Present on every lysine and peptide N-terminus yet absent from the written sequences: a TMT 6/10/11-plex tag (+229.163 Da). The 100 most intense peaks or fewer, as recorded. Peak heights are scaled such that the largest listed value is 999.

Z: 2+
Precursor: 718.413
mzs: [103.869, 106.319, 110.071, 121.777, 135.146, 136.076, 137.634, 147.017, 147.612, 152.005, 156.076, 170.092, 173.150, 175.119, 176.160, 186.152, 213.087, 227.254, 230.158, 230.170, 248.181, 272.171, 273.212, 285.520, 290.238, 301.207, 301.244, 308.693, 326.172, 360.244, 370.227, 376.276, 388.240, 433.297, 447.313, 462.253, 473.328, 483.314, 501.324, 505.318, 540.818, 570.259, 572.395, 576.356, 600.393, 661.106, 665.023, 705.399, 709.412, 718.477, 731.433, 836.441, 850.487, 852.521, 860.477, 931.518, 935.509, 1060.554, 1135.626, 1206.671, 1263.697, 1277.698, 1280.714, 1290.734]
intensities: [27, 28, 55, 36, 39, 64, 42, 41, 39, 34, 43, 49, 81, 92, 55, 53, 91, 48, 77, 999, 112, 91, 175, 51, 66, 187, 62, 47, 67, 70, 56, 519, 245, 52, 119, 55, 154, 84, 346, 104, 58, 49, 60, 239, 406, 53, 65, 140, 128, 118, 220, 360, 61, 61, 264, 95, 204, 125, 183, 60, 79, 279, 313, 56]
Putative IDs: {"ASLVMEAEK": "confident, 99%"}
Chemical formula: C57[13C]8H112N12[15N]2O19S
Calculated mass: 1434.8158 Da
Explained intensity: 64%
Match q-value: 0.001
Annotated peaks: 230.170 cleaved tag, 273.212 a1, 301.207 b1, 360.244 a2, 370.227 b2-H2O, 376.276 y1, 388.240 b2, 473.328 a3, 483.314 b3-H2O, 501.324 b3, 505.318 y2, 572.395 a4, 576.356 y3, 600.393 b4, 705.399 y4, 709.412 precursor-H2O++, 731.433 b5, 836.441 y5, 860.477 b6, 931.518 b7, 935.509 y6, 1060.554 b8, 1135.626 y8

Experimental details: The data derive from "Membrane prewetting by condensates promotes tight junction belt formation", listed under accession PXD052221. Sample: Canis lupus familiaris. APEX2 biotin-phenol labelling, SP3 digestion with trypsin, TMT10plex labelling, high-pH fractionation into 6 fractions, nanoLC on Orbitrap Fusion Lumos, data-dependent acquisition. Sample conditions: strain: MDCK-II. Digestion was done with trypsin. MS used: Orbitrap Fusion Lumos.